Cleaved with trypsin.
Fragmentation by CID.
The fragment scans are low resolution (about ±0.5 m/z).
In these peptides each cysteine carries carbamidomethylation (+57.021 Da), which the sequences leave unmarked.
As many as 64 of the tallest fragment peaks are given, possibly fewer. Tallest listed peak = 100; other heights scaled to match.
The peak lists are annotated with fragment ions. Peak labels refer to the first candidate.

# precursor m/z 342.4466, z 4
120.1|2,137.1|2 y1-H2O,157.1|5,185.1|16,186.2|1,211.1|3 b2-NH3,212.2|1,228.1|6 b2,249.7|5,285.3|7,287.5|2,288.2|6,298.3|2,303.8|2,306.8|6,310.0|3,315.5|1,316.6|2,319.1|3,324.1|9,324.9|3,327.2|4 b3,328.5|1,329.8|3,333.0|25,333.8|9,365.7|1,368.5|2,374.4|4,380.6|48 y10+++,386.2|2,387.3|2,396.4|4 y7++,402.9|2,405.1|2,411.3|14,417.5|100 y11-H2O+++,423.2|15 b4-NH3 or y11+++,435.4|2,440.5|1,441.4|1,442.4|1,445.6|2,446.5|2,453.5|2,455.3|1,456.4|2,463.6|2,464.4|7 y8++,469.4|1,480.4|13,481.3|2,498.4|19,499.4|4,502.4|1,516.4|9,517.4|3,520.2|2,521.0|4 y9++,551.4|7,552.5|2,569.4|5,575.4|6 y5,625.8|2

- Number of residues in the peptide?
  The peptide has 12 residues.

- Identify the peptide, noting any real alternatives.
  VQVIK[+8.0142]DTPEHGK[+8.0142]
Assignment confidence: almost certain

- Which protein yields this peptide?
  Probable malate:quinone oxidoreductase 2 (mqo2, P65424), residues 398 to 409.

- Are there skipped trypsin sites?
  No missed cleavages.

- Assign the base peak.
  At m/z 417.5 the ion is y11-H2O+++, which denotes the last 11 residues (QVIKDTPEHGK), charge 3+ after loss of water.

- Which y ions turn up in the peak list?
  y5, y7, y8, y9 and y10.